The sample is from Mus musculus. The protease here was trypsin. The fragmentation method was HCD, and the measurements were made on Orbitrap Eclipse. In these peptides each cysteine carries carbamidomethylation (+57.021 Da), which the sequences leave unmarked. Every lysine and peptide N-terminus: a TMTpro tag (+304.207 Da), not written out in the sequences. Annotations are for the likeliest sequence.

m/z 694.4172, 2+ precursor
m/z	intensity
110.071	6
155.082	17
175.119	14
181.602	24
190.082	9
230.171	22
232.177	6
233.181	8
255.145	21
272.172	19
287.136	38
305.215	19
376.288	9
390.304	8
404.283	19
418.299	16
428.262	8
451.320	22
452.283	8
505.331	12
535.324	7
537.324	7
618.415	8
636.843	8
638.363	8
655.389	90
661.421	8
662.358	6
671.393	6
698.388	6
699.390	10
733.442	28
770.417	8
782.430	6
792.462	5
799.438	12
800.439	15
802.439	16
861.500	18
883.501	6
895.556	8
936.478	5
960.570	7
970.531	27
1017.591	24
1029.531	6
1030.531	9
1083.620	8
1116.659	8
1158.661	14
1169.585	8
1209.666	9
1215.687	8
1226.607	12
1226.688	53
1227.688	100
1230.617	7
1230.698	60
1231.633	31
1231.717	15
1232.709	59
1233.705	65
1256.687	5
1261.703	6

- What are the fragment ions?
  175.12 is y1 +R | 272.17 is y2 +P | 428.26 is y4 +GV | 655.39 is y6 +QV | 770.42 is y7 +D | 883.50 is y8 +I | 970.53 is y9 +S | 418.30 is b1 +L | 505.33 is b2 +S | 618.42 is b3 +I | 733.44 is b4 +D | 861.50 is b5 +Q | 960.57 is b6 +V | 1017.59 is b7 +G | 1116.66 is b8 +V | 255.15 is y2-NH3 | 638.36 is y6-NH3 | 390.30 is a1 | 305.22 is intact tag

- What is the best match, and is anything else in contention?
  LSIDQVGVPR
Estimated probability: 0.99